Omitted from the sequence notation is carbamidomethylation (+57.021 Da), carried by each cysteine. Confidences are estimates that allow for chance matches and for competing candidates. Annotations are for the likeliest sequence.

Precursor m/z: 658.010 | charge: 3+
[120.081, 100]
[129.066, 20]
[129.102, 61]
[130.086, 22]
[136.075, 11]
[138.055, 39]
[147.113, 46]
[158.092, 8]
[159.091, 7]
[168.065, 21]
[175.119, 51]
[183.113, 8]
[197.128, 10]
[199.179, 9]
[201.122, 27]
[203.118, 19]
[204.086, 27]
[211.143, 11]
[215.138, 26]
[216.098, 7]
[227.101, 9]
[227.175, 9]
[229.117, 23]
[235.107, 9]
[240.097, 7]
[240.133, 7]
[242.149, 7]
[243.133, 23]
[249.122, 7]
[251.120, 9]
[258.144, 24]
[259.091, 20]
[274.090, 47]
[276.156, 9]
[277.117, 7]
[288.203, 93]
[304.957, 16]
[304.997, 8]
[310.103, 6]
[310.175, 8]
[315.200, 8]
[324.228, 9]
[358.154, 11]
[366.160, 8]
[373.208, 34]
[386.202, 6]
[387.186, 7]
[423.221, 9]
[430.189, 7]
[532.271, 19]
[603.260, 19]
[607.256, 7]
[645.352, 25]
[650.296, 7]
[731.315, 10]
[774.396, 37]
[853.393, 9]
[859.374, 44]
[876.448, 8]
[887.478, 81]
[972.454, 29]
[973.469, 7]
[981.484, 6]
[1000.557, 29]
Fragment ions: y1 +R (175.119), y2 +L (288.203), y4 +ED (532.271), y5 +L (645.352), y6 +E (774.396), y7 +L (887.478), y8 +I (1000.557), b2 +KE (258.144), b3 +E (387.186), b5 +SE (603.260), b6 +Q (731.315), b6(2+) (366.160), b7 +Q (859.374), b7(2+) (430.189), b8 +L (972.454), y1-NH3 (158.092), y3-NH3 (386.202), b2-H2O (240.133)
Peptide call: KEESEQQLILELEDLR - 99%
Calculated mass: 1971.0161 Da
Intensity explained: 38%
Bonds covered: 12 of 15
Protein's organism: Mus musculus
Neutral mass: 1971.008 Da

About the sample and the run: The sample material stems from Mus musculus. The protease here was trypsin. Peptides were fragmented with HCD and the spectra were recorded on Q Exactive HF.